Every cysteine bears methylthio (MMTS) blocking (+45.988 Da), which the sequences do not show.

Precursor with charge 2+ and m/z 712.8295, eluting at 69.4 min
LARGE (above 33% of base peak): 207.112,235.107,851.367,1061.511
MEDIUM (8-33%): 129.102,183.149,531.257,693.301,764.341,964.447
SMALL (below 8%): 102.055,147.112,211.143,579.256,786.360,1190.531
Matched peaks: 147.11 = y1 +K; 579.26 = y5; 693.30 = y6 +N; 764.34 = y7 +A; 851.37 = y8 +S; 964.45 = y9 +L; 1061.51 = y10 +P; 531.26 = y10^2; 1190.53 = y11 +E; 235.11 = b2 +SF; 129.10 = y1-H2O; 207.11 = a2; 183.15 = int PL-CO; 211.14 = int PL; 102.06 = imm. E
Peptide call: SFEPLSANSSEEK
Conf.: firm
Modified residues: none | Formula: C60H93N15O25 | Theoretical neutral mass: 1423.6467 Da | Intensity explained: 99% | Bonds covered: 8 of 12 | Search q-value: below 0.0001 | Protein's organism: Saccharomyces cerevisiae | Neutral mass: 1423.644 Da | Order not fixed by the main ion series: S1-F2, S9-E12

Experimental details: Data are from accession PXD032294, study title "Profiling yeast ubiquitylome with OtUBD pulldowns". Sample: Saccharomyces cerevisiae. Conditions of this sample: material: whole cell lysate, affinity pulldown eluate; medium: YPD; time: mid-exponential phase. The proteins underwent trypsin digestion. Acquisition instrument: Q Exactive.